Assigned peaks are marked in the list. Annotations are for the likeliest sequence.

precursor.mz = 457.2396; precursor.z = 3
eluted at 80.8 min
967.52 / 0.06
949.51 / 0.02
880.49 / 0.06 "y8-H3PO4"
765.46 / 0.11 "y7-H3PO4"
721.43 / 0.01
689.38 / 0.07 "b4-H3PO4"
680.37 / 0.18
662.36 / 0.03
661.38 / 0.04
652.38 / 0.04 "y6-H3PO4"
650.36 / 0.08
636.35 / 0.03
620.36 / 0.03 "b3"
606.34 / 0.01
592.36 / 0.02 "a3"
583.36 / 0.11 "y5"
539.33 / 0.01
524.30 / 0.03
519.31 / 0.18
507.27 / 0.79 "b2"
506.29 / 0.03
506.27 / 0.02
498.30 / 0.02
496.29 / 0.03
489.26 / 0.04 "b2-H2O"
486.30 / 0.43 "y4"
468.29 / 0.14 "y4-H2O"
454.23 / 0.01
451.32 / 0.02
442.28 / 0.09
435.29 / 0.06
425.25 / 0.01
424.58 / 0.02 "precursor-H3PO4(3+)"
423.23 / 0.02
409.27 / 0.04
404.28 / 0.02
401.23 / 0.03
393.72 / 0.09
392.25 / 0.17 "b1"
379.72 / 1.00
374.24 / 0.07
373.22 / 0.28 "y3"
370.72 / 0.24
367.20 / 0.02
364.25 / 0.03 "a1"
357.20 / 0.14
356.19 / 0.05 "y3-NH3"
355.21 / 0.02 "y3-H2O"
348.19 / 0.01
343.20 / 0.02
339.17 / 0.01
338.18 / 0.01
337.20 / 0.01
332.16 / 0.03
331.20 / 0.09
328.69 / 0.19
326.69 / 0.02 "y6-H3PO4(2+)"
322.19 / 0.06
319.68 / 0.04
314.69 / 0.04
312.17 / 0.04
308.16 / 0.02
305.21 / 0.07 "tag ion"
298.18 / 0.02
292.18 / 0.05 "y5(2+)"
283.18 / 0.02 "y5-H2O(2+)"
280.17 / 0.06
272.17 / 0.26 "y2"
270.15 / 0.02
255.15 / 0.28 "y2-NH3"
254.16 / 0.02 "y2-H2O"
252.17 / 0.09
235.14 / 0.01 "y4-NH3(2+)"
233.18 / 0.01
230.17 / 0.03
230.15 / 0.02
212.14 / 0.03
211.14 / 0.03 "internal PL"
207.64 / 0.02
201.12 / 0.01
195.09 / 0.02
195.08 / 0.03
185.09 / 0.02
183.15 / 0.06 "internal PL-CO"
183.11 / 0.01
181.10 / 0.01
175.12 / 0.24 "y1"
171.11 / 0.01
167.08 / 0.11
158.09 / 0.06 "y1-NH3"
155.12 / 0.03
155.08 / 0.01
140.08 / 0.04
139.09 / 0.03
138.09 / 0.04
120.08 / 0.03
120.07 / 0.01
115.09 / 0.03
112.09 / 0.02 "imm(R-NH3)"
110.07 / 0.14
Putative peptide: (+304.21)-SDIS(+79.97)PLTPR, high
Modifications: a TMTpro tag on the N-terminus and phosphorylation on S4; Theoretical neutral mass: 1368.6975 Da; Explained intensity: 46%; Backbone bonds with an ion: 8 of 8; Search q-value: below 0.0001; From protein: Microtubule-associated protein 1B (MAP1B, P46821); Protein positions: 1782-1790; Organism: Homo sapiens

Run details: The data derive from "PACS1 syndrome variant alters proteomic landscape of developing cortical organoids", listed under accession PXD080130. Sample from Homo sapiens. Experimental condition: material: cortical organoids. The proteins had been digested by trypsin. Run on Orbitrap Fusion Lumos, fragmented with HCD.